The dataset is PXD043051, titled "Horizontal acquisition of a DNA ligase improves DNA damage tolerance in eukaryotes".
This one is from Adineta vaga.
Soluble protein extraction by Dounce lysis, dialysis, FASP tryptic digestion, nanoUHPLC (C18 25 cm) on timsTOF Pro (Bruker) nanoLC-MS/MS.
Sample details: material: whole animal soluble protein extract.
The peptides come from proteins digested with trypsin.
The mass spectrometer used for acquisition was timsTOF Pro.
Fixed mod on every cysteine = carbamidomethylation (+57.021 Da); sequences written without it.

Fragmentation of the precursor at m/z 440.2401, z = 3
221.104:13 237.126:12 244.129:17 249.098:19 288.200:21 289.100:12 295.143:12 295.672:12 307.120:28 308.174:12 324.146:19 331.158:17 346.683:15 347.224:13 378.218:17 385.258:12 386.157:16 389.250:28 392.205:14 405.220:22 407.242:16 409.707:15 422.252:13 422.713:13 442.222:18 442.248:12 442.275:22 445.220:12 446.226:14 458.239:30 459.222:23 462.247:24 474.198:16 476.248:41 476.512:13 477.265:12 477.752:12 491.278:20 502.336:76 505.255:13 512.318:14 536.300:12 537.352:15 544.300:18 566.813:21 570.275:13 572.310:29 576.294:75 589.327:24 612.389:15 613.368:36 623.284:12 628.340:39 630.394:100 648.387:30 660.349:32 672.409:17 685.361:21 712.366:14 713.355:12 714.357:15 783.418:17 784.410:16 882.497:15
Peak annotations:
476.248 → y4
589.327 → y5 +L
783.418 → y7 +GH
392.205 → y7^2+
882.497 → y8 +V
566.813 → y10^2+ +HL
324.146 → b2 +WH
536.300 → b4 +LV
244.129 → y2-NH3
331.158 → y3-NH3
458.239 → y4-H2O
459.222 → y4-NH3
572.310 → y5-NH3
712.366 → b6-H2O
477.265 → b8-H2O^2+
477.752 → b8-NH3^2+
308.174 → internal GHL
407.242 → internal HLVG
Candidates:
- WHLVGHLQSNK (confidence 99%)
Chemical formula: C60H91N19O15
Precursor error: +3.2 ppm
Explained intensity: 25%
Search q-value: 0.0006
Residues whose order the peaks leave open: G5-H6, Q8-K11